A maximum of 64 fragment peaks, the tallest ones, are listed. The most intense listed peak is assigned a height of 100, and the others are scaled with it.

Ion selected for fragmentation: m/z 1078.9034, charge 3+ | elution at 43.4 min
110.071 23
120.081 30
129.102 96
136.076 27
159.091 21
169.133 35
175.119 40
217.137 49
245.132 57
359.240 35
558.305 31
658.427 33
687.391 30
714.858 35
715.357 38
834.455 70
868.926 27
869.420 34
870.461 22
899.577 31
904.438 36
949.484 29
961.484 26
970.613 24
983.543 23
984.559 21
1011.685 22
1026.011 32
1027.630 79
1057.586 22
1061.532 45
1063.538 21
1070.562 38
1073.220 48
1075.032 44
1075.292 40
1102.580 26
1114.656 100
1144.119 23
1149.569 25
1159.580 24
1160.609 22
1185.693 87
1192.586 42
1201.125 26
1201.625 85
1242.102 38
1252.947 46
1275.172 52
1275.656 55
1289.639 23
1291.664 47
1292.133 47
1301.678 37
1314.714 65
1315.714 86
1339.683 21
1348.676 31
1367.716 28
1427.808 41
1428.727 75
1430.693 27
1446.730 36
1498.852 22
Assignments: 175.119 -> y1 +R; 359.240 -> y3 +AL; 658.427 -> y6 +VTV; 899.577 -> y8 +QI; 970.613 -> y9 +A; 1027.630 -> y10 +G; 1114.656 -> y11 +S; 1185.693 -> y12 +A; 1314.714 -> y13 +E; 1427.808 -> y14 +L; 1498.852 -> y15 +A; 1201.125 -> y23(2+); 245.132 -> b2 +LM; 687.391 -> b7; 834.455 -> b8 +F; 1348.676 -> b13; 868.926 -> b16(2+) +MKE; 904.438 -> b17(2+) +A; 1159.580 -> b23-18(2+); 217.137 -> a2; 1073.220 -> prec-17(3+); 120.081 -> immonium F; 869.420 -> b16(2+) iso1; 1315.714 -> y13 iso1
Candidates, best first: {"LMVGTGKFPSNESMKEALEASGAQIVTVALR": "99%"}
Calculated monoisotopic mass: 3233.6788 Da | Cleavages seen: 15 of 30 | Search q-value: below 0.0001 | Protein match: Thiazole synthase (thiG, B2UQ18) | Taxon: Akkermansia muciniphila | Observed mass: 3233.688 Da | Residues whose order the peaks leave open: L1-M2, V3-K7, P9-S13, M14-E16, Q24-I25, V26-V28, A29-L30

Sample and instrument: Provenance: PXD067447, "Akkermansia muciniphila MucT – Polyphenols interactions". The sample material stems from Akkermansia muciniphila ATCC BAA-835. Recorded for this sample: strain: MucT (ATCC BAA-835); material: cells; medium: basal medium; treatment: vehicle control; time: 21 h. Cleaved with trypsin. Mass spectrometer Orbitrap Exploris 480, fragmentation HCD.